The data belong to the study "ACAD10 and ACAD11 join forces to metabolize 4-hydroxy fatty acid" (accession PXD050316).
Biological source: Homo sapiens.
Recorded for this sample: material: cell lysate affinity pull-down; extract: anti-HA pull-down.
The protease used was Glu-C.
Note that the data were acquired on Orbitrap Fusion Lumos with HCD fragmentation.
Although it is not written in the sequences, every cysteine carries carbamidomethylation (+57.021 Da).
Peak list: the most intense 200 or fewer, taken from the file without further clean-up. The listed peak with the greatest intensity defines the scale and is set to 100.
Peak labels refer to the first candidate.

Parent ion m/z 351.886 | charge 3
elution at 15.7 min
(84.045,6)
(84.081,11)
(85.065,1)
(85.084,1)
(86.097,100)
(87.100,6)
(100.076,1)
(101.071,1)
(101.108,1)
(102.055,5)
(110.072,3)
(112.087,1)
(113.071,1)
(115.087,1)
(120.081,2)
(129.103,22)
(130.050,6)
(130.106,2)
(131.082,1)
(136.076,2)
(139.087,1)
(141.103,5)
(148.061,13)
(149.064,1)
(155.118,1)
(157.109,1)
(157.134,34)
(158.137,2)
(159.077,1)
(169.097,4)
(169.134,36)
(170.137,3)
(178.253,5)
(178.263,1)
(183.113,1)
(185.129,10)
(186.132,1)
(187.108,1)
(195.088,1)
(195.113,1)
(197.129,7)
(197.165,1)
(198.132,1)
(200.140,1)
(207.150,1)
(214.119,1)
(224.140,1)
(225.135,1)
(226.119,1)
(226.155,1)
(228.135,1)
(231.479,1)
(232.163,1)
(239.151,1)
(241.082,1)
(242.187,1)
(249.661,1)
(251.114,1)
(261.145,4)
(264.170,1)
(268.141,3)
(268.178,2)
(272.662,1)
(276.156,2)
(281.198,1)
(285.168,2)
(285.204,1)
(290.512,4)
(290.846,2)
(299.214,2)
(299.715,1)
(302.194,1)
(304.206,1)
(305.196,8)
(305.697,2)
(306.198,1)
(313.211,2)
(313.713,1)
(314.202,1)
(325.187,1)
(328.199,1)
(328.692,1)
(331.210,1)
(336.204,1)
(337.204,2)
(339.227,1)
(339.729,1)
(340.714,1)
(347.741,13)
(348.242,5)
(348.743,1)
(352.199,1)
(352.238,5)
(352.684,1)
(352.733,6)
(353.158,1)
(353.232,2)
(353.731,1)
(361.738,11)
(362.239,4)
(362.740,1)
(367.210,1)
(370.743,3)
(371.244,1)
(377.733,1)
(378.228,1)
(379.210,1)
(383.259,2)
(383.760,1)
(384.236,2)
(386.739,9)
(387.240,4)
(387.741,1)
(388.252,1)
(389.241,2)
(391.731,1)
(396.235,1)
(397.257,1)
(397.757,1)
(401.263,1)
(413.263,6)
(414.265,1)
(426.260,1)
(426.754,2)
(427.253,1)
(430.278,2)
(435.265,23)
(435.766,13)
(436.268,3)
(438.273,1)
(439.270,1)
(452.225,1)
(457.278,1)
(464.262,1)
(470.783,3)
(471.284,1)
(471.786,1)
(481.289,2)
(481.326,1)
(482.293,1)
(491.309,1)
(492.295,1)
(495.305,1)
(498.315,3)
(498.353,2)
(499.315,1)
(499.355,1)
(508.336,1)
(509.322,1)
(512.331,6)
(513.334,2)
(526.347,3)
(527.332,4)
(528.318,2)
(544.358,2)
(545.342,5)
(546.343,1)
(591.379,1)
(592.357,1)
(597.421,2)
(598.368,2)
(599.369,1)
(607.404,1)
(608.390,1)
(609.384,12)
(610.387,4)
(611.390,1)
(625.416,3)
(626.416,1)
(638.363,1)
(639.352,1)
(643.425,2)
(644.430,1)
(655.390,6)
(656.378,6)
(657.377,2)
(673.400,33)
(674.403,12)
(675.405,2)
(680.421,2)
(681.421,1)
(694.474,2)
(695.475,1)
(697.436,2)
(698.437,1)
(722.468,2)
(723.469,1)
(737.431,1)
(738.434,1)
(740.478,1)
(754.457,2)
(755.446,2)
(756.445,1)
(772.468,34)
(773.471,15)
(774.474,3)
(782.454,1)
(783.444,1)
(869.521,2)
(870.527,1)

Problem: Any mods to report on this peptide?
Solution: No, there is none to report.

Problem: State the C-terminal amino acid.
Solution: E, that is, glutamate.

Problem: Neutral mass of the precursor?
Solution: 1052.636 Da, obtained as 3 × (m/z − 1.00728).

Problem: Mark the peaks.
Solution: 84.05 = imm E-H2O, 84.08 = imm K-NH3, 85.08 = imm K-NH3 isotope, 86.10 = imm L/I, 87.10 = imm L/I isotope, 101.07 = imm Q, 101.11 = imm K, 102.06 = imm E, 112.09 = imm R-NH3, 130.05 = y1-H2O, 141.10 = internal AP-CO, 148.06 = y1, 149.06 = y1 isotope, 157.13 = a2, 158.14 = a2 isotope, 169.10 = internal AP, 169.13 = internal PV-CO, 170.14 = internal PV-CO isotope, 185.13 = b2, 186.13 = b2 isotope, 197.13 = internal PV, 198.13 = internal PV isotope, 200.14 = internal VQ-CO, 228.14 = internal VQ, 242.19 = internal KI, 261.15 = y2, 264.17 = b3-H2O, 285.17 = internal QR, 285.20 = internal RK, 290.51 = y7+++, 290.85 = y7+++ isotope, 325.19 = internal PVQ, 328.20 = y5-H2O++, 328.69 = y5-NH3++, 337.20 = y5++, 377.73 = y6-H2O++, 378.23 = y6-NH3++, 384.24 = internal VQR, 386.74 = y6++, 387.24 = y6++ isotope, 387.74 = y6++ 2nd isotope, 388.25 = b7-H2O++, 389.24 = y3, 397.26 = b7++, 397.76 = b7++ isotope, 413.26 = internal QRK, 414.27 = internal QRK isotope, 426.26 = y7-H2O++, 426.75 = y7-NH3++, 427.25 = y7-NH3++ isotope, 435.27 = y7++, 435.77 = y7++ isotope, 436.27 = y7++ 2nd isotope, 470.78 = y8++, 471.28 = y8++ isotope, 471.79 = y8++ 2nd isotope, 481.29 = internal PVQR, 482.29 = internal PVQR isotope, 512.33 = internal VQRK, 513.33 = internal VQRK isotope, 526.35 = internal QRKI, 527.33 = y4-H2O, 528.32 = y4-NH3, 545.34 = y4, 546.34 = y4 isotope, 609.38 = internal PVQRK, 610.39 = internal PVQRK isotope, 611.39 = internal PVQRK 2nd isotope, 655.39 = y5-H2O, 656.38 = y5-NH3, 657.38 = y5-NH3 isotope, 673.40 = y5, 674.40 = y5 isotope, 675.41 = y5 2nd isotope, 722.47 = internal PVQRKI, 723.47 = internal PVQRKI isotope, 754.46 = y6-H2O, 755.45 = y6-NH3, 756.45 = y6-NH3 isotope, 772.47 = y6, 773.47 = y6 isotope, 774.47 = y6 2nd isotope, 869.52 = y7, 870.53 = y7 isotope

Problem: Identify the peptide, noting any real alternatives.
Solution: LAPVQRKIE (very high, 99%)